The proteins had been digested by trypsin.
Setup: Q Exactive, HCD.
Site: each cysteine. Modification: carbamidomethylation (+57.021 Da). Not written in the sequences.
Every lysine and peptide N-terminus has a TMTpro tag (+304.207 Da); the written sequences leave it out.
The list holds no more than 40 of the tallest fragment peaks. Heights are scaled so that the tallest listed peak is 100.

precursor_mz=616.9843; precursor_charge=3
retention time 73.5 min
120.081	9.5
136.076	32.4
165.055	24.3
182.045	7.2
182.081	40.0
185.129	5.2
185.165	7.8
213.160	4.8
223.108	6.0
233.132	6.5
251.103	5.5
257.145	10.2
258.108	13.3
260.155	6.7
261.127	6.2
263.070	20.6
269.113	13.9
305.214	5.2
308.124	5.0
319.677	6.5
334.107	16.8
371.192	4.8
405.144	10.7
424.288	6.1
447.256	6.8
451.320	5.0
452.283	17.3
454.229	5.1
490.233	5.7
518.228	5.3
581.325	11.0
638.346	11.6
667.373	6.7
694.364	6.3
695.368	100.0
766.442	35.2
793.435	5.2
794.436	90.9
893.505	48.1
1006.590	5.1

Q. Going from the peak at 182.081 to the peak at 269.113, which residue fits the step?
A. The distance between the peaks is 87.032, which fits the residue mass of serine (S), 87.032.

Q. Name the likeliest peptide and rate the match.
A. FEGGVVIAADM(+15.99)LGSY, confident

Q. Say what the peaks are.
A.
- 120.081: immonium F
- 136.076: immonium Y
- 182.081: y(1)
- 185.129: internal-IA
- 185.165: internal-VI-CO
- 213.160: internal-VI
- 233.132: internal-M(+15.99)L-CO
- 251.103: y(2)-H2O
- 258.108: internal-AAD
- 261.127: internal-M(+15.99)L
- 263.070: internal-DM(+15.99)
- 269.113: y(2)
- 305.214: whole tag
- 308.124: y(3)-H2O
- 334.107: internal-ADM(+15.99)
- 371.192: internal-IAAD
- 405.144: internal-AADM(+15.99)
- 424.288: a(1)
- 452.283: b(1)
- 581.325: b(2)
- 638.346: b(3)
- 667.373: a(4)
- 695.368: b(4)
- 766.442: a(5)
- 794.436: b(5)
- 893.505: b(6)
- 1006.590: b(7)

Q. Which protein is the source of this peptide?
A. Proteasome subunit beta type-4 (PSMB4, P28070), residues 61 to 75.

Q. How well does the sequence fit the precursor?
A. Error +0.6 ppm vs. calculated m/z 616.9839.

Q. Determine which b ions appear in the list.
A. b1, b2, b3, b4, b5, b6 and b7.